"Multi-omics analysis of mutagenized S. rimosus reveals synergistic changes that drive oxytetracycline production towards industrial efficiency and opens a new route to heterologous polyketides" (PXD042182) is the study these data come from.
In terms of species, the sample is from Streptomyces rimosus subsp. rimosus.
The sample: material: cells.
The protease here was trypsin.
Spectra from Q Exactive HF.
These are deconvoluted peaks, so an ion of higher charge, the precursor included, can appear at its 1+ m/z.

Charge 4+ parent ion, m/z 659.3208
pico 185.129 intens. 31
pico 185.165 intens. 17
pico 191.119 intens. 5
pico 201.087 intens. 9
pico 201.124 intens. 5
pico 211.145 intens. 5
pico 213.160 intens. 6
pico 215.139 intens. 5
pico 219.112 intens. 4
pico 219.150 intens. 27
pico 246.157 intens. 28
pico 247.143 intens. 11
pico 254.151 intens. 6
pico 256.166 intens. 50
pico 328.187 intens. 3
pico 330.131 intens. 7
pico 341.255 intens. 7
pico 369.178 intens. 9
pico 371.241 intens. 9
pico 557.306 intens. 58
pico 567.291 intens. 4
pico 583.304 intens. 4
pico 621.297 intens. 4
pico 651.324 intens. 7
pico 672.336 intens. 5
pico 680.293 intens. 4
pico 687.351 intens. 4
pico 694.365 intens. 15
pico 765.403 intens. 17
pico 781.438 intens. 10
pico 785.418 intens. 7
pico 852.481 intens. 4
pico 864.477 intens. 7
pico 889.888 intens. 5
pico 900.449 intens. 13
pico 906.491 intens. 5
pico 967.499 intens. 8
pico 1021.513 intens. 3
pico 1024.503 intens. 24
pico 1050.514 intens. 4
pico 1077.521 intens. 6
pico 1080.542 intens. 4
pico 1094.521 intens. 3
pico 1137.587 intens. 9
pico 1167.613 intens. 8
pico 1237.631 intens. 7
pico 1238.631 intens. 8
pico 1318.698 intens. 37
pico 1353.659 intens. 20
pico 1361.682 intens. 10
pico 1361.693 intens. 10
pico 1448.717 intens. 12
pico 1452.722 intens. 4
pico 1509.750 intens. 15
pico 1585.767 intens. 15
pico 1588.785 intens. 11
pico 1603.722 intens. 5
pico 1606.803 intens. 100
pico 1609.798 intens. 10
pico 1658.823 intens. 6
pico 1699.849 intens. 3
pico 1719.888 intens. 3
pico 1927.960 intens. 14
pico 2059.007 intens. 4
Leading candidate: VFAEEMGATLHSPVAGHDIDPVDAR
Est. probability: 0.99
Other contenders: none found
PTMs: none
Calculated mass: 2633.2544 Da
Error: -0.1 ppm
Matched intensity: 27%
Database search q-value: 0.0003
Stretches of unproven order: V1-F2, A3-E5, G7-L10, P13-A15, G16-H17, P21-D23, A24-R25
Explained peaks:
219.150,a2
246.157,y2
247.143,b2
330.131,int. AEE
557.306,y5
672.336,y6
785.418,y7
900.449,y8
1094.521,y10
1361.682,y13
1448.717,y14
1585.767,y15
1927.960,y19
2059.007,y20